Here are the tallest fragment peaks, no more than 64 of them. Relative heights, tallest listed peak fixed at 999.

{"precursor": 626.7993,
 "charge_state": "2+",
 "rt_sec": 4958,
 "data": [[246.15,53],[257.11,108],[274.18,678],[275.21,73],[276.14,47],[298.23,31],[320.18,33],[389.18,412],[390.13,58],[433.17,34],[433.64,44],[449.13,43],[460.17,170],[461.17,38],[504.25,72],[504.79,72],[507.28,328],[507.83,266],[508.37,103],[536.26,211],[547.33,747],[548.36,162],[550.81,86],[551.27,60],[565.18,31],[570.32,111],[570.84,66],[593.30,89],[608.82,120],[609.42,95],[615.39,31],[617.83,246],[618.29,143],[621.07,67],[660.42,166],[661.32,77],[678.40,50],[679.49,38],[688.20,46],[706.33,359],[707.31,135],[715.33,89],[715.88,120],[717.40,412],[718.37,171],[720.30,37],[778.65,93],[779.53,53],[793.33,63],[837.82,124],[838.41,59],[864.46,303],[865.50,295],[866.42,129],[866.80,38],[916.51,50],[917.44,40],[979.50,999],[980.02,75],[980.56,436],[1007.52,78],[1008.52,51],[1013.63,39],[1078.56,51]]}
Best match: LC(cam)DFGLSADVR - 99%
PTMs: carbamidomethylation on C2
Mass error: -6.2 ppm
Bond coverage: 8 of 10
Matched peaks: y_9 at 979.50 | y_5 at 547.33 | y_2 or b_2 at 274.18 | b_3 or y_3 at 389.18 | y_7 at 717.40 | b_6 at 706.33 | y_8 at 864.46 | p-18^2+ at 617.83 | b_4 at 536.26 | y_7 13C at 718.37 | y_4 at 460.17 | y_6 at 660.42 | y_5 13C at 548.36 | b_6 13C at 707.31 | y_10^2+ at 570.32 | y_2-17 or b_2-17 at 257.11 | b_5 at 593.30 | y_6 13C at 661.32 | b_7 at 793.33 | a_2 at 246.15 | b_10 at 1078.56 | a_6 at 678.40 | y_4 13C at 461.17

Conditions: The sample analysed here came from Prymnesium parvum. Conditions of this sample: strain: 12B1; material: lyophilized cell pellet; extract: tryptic peptides (urea/SDS lysate). The sample was digested using trypsin. Recorded with CID fragmentation (instrument: Orbitrap Fusion). Fragment masses are of low resolution, good to about 0.5 m/z.